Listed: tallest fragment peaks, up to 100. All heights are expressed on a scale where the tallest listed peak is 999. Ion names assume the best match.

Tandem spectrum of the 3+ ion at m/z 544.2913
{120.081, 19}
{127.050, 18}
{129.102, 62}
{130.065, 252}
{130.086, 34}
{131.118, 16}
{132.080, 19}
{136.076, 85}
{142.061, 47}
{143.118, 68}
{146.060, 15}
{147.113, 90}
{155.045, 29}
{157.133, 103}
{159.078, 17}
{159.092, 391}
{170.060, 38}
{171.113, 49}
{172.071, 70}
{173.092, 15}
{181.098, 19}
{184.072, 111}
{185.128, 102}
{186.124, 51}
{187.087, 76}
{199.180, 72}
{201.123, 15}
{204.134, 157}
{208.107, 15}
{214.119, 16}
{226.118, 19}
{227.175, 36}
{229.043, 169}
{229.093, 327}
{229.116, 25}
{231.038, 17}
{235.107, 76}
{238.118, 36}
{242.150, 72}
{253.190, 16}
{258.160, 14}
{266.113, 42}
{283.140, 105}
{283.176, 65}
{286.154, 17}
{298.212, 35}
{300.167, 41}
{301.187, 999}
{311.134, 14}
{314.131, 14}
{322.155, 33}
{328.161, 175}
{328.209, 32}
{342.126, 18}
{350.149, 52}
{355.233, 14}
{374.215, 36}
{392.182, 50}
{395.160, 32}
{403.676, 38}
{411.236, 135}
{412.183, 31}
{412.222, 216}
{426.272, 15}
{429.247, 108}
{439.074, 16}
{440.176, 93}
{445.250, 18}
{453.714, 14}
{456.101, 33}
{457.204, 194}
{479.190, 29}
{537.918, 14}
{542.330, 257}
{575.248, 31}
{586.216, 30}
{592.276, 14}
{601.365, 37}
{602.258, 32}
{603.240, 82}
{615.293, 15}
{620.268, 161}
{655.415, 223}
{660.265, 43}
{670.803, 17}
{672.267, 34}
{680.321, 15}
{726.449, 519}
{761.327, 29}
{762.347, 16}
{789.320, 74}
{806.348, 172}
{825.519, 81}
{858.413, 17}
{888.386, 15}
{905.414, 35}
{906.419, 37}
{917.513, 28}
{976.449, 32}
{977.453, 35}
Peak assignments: y3 301.187, y7 726.449, Imm-W 159.092, b2 229.093, y5 542.330, y6 655.415, y4-NH3 412.222, b4 457.204, b3 328.161, b6 806.348, b5 620.268, y2 204.134, y4-H2O 411.236, y4 429.247, int(QPG) 283.140, int(AL-CO) 157.133, int(AL) 185.128, b4-NH3 440.176, y1 147.113, Imm-Y 136.076, b5-NH3 603.240, y8 825.519, b6-NH3 789.320, int(LI-CO) 199.180, int(IQ) 242.150, int(VA-CO) 143.118, y3-H2O 283.176, y1-H2O 129.102, int(YW) 350.149, y2-H2O 186.124, int(VEY) 392.182, int(VA) 171.113, a3 300.167, b7 13C 906.419, int(LI) 227.175, b8 13C 977.453, b7 905.414, int(ALI) 298.212, y1-NH3 130.086, int(YW-CO) 322.155, b8 976.449, y6++ 328.209, b5-H2O 602.258, int(EYW) 479.190, int(VE) 229.116, int(QP) 226.118, int(WV) 286.154, int(NV) 214.119, int(VE-CO) 201.123, b7-NH3 888.386, int(ALIQ) 426.272, a5 592.276, int(WV-CO) 258.160, b3-NH3 311.134, int(LIQ) 355.233
Peptide call: [+57.0215]-GNVEYWVALIQPGK, moderate, 65% or other, very weak, 35%

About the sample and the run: The sample: method: data-dependent acquisition. Digestion enzyme: trypsin. Fragmentation was done with HCD.